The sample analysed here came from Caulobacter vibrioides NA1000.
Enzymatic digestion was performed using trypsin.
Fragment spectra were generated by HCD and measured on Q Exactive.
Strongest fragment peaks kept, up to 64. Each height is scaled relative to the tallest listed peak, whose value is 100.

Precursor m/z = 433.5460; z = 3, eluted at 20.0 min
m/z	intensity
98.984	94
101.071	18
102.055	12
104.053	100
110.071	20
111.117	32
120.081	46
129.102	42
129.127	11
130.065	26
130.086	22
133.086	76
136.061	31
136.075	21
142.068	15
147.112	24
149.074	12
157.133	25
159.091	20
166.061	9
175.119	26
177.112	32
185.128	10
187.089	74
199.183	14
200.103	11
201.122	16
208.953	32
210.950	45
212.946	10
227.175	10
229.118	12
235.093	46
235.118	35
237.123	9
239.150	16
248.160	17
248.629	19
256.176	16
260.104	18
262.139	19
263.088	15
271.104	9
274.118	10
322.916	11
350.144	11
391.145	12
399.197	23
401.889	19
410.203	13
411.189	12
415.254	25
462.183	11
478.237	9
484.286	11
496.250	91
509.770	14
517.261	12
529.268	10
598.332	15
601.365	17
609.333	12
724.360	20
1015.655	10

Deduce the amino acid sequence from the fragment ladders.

For precursor m/z 433.5460 and charge 3+: neutral mass 1297.616 Da.

In the y series, reading runs from the C-terminus and begins at water plus a proton (19.018):
y1 147.112: +128.094 = K
y2 262.139: +115.027 = D
y3 399.197: +137.058 = H
y4 496.250: +97.053 = P
y5 609.333: +113.083 = L/I
y6 724.360: +115.027 = D
What remains between the final y ion and the whole peptide (MH+)? 574.26 = a gap (residues unknown)

b ladder from the N-terminus, baseline proton = 1.007:
b2 263.088: +262.081 = perhaps D + F, or D + M(+15.99), or M + M (order unknown)
b3 391.145: +128.057 = Q
b4 462.183: +71.038 = A

The complement of y 724.360 lies 113.09 from b 462.183: L/I

That gives [gap 262.081]QALDLPHDK; these steps do not settle the rest. Each L may be isoleucine.

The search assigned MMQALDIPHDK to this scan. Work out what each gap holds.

262.081: MM, 262.081 by calculation
Its calculated mass is 1297.616 Da, and the precursor gives 1297.616.

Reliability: high, 99%
Matched peaks: {"101.071": "imm. Q", "104.053": "imm. M", "110.071": "imm. H", "129.102": "y(1)-H2O", "130.086": "y(1)-NH3", "147.112": "y(1)", "200.103": "y(3)++", "235.093": "a(2)", "248.629": "y(4)++", "262.139": "y(2)", "263.088": "b(2)", "350.144": "int(PHD)", "391.145": "b(3)", "399.197": "y(3)", "462.183": "b(4)", "478.237": "y(4)-H2O", "496.250": "y(4)", "509.770": "y(9)-H2O++", "609.333": "y(5)", "724.360": "y(6)"}